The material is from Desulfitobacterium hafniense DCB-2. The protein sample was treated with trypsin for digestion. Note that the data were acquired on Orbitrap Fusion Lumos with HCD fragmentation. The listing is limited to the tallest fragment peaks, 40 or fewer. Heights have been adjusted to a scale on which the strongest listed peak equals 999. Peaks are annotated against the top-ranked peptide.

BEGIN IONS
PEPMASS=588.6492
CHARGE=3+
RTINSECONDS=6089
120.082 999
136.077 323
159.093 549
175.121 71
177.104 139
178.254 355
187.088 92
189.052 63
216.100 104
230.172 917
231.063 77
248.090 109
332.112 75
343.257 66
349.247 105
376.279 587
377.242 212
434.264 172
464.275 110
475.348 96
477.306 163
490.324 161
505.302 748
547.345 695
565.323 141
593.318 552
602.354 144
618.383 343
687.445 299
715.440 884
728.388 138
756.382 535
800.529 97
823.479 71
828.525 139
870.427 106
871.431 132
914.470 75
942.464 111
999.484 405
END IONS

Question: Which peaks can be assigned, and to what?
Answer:
376.279,y1 +K[TMT6plex]
490.324,y2 +N
547.345,y3 +G
618.383,y4 +A
377.242,b1 +[TMT6plex]-F
464.275,b2 +S
593.318,b3 +E
756.382,b4 +Y
942.464,b5 +W
999.484,b6 +G
349.247,a1
565.323,a3
728.388,a4
914.470,a5
120.082,imm F
136.077,imm Y
159.093,imm W
230.172,cleaved tag

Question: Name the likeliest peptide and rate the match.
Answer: [TMT6plex]-FSEYWGFAGNK[TMT6plex]
Conf.: 99%
Runners-up: none

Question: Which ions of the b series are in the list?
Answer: b1, b2, b3, b4, b5 and b6.

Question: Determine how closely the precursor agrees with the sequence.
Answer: The computed m/z is 588.6434; the error is therefore +9.8 ppm.

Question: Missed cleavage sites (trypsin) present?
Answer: The peptide contains none.